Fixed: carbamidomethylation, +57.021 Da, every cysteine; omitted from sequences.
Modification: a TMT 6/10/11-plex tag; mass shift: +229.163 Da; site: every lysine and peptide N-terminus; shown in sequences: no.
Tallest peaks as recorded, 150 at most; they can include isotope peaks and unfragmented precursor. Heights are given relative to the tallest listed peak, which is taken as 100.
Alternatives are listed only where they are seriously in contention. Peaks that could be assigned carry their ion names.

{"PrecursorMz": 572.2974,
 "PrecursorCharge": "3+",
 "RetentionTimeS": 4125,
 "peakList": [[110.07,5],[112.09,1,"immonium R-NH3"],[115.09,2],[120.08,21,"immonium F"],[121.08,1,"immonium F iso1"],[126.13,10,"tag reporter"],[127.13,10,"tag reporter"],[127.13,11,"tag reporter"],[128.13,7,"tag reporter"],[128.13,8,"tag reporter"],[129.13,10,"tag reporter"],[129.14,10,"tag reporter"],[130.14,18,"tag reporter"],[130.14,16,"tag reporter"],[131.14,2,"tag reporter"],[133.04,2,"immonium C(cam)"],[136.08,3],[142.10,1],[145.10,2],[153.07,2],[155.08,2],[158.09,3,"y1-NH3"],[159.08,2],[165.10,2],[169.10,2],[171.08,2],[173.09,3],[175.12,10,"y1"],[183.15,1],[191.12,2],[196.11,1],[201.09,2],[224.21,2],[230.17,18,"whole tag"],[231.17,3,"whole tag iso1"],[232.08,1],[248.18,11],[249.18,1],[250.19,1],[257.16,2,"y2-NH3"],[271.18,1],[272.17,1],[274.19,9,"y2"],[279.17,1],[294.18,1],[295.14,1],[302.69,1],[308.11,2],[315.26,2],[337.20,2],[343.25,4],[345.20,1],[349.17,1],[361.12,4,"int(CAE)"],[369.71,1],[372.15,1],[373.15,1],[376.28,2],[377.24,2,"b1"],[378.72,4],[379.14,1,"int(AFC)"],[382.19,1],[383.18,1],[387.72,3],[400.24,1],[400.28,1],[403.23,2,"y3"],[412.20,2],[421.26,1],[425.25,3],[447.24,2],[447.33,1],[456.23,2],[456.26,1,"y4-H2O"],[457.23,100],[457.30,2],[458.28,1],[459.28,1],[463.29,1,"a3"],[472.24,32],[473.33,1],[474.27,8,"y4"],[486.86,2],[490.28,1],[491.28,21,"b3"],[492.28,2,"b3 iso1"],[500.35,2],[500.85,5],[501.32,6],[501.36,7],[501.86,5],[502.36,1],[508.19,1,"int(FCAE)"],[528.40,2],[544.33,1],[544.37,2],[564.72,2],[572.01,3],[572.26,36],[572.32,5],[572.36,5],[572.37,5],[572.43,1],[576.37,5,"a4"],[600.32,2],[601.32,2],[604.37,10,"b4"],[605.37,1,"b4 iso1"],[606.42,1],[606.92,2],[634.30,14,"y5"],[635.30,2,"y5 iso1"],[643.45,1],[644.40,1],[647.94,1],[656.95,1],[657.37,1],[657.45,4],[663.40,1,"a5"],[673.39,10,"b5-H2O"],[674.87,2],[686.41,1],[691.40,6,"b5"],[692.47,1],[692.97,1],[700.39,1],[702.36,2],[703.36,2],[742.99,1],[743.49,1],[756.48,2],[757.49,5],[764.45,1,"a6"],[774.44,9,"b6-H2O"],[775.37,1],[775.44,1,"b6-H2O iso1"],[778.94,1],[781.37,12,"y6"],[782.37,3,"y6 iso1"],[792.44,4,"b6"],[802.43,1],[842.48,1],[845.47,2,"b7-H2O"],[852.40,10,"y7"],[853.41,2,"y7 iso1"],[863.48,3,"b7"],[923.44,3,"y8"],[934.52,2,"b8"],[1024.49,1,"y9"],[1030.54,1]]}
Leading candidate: FGGLSTAAFCAEVR (confidence 0.99)
PTMs: only the fixed ones
Formula: C73[13C]4H120N19[15N]O22S
Calculated monoisotopic mass: 1713.8711 Da
Precursor mass error: -0.4 ppm
Intensity explained: 46%
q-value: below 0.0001
Observed mass: 1713.870 Da

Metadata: The biological material was derived from Synechococcus elongatus PCC 7942 = FACHB-805. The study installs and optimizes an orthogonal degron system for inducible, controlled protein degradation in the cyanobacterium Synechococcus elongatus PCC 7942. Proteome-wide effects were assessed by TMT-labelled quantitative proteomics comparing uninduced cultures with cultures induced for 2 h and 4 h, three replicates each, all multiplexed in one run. The sample: strain: PCC 7942; method: TMT labelling, nanoLC-MS/MS Q Exactive HF-X, HCD DDA; mixed conditions: uninduced, 2 h induced, 4 h induced degron system (3 replicates each). The peptides result from digestion with trypsin.